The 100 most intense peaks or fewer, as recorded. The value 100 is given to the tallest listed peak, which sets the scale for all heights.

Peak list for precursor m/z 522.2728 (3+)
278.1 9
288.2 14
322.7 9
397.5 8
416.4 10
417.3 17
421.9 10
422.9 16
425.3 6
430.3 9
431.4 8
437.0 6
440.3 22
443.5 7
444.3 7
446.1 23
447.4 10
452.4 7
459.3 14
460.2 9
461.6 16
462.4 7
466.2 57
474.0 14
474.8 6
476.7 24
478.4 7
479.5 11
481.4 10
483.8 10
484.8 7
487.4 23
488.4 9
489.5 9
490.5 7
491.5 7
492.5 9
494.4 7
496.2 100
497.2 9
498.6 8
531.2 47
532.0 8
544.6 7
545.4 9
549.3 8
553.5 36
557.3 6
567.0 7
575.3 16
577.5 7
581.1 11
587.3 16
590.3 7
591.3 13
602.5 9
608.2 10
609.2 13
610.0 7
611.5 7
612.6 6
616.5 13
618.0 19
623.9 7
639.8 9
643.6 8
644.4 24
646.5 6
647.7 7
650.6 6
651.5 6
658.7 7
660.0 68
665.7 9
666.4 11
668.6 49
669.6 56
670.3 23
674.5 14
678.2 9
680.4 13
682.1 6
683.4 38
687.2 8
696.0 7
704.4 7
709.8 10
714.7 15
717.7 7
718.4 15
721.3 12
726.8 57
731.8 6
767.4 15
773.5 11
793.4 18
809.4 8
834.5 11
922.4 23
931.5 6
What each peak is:
y7++	422.9
y4 or y11+++	446.1
y8++ or b8++	496.2
y9++	553.5
y5	575.3
y10++	618.0
y11++	668.6
b12++	696.0
b6	721.3
Rank 1: QTTENFRLESLAR (confident)
Modifications: none | Monoisotopic mass: 1563.8005 Da | Mass error: -2.5 ppm | Intensity explained: 19% | Backbone bonds with an ion: 6 of 12 | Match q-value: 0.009 | Measured neutral mass: 1563.797 Da | Order not shown by the fragments: Q1-T2, N5-F6, R7-L8, E9-A12

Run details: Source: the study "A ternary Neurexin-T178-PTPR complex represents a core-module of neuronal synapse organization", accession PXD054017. The study covers Mus musculus and Rattus norvegicus. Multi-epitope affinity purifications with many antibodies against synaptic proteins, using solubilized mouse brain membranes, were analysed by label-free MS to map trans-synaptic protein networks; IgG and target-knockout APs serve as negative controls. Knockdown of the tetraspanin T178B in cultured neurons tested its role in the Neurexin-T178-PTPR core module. Sample details: material: brain membrane fraction; genotype: NRX3 knockout; treatment: affinity purification with anti-NRX3; method: Orbitrap Elite, CID top10. enzyme=trypsin. The fragments were produced by CID. MS2 resolution: low (0.5 m/z tolerance).